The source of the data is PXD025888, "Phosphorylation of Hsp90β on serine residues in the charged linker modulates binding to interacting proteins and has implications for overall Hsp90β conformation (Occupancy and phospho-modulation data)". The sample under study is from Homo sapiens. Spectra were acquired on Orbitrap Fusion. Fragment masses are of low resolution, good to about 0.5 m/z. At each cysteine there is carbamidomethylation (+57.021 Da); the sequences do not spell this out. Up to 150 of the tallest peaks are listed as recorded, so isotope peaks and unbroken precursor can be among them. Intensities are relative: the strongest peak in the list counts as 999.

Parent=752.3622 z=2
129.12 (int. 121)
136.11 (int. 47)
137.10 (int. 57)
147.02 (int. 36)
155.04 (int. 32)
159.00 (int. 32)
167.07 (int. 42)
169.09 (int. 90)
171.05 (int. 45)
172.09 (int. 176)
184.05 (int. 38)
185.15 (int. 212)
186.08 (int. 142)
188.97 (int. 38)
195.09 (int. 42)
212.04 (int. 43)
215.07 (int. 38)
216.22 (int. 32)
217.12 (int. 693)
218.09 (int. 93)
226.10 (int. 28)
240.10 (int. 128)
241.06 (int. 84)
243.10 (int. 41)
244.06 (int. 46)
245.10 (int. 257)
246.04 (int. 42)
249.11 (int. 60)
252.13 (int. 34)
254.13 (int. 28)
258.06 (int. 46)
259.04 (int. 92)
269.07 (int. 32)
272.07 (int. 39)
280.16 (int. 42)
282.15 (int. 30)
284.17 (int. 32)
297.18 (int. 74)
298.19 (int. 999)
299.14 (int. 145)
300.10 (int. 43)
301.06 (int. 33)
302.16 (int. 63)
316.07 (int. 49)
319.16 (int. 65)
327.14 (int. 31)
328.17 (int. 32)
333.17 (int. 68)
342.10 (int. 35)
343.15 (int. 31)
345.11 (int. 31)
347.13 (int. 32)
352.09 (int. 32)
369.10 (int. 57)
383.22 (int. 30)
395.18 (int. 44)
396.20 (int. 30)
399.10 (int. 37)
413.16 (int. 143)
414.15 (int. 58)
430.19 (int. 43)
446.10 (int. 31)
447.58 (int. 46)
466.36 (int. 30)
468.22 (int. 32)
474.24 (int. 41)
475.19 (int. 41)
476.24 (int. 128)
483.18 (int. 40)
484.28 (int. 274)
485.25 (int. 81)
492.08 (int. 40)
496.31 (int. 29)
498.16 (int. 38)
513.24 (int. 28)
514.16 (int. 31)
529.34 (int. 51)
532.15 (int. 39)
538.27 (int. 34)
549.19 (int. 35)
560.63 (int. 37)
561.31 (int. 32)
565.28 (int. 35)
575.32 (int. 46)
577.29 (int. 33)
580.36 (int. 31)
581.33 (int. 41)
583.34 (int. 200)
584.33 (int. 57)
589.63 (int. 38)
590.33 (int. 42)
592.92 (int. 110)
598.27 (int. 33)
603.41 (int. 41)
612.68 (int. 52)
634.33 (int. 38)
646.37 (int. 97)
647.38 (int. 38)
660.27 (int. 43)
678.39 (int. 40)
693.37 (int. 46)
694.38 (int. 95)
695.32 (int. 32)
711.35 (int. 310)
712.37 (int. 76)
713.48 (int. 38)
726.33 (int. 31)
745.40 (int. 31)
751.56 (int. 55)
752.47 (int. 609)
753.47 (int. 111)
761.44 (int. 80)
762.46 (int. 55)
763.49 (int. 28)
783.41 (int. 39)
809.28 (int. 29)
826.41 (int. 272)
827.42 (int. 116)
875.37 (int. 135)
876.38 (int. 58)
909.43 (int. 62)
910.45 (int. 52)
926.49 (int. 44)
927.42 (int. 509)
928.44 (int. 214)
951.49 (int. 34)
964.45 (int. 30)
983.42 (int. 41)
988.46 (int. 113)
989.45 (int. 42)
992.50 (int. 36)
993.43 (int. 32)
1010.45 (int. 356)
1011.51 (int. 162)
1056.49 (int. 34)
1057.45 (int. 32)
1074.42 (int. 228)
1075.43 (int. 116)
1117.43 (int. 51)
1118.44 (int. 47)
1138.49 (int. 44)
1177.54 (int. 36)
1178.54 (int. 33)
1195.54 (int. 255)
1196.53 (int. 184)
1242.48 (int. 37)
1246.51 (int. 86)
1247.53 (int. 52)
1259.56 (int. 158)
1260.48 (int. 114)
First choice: MLGQM[+15.9949]TDQVADLR[+10.0083], confident
Modifications: oxidation on M5 and a heavy SILAC label on R13; Chemical formula: C54[13C]6H104N14[15N]4O22S2; Calculated mass: 1502.7097 Da; Protein: Vinculin (VCL, P18206)
Fragment annotation: 167.07 = y1-H2O; 185.15 = y1; 217.12 = a2; 245.10 = b2; 280.16 = y2-H2O; 284.17 = b3-H2O; 298.19 = y2; 302.16 = b3; 395.18 = y3-H2O; 413.16 = y3 or b4-NH3; 430.19 = b4; 484.28 = y4; 485.25 = y4 M+1; 549.19 = a5; 565.28 = y5-H2O; 577.29 = b5; 583.34 = y5; 584.33 = y5 M+1; 592.92 = y10-H2O 2+; 660.27 = b6-H2O; 693.37 = y6-H2O; 694.38 = y6-NH3; 695.32 = y6-NH3 M+1; 711.35 = y6; 712.37 = y6 M+1; 826.41 = y7; 827.42 = y7 M+1; 909.43 = y8-H2O; 927.42 = y8; 928.44 = y8 M+1; 1056.49 = y9-H2O; 1074.42 = y9 or b10-NH3; 1259.56 = y11; 1260.48 = y11 M+1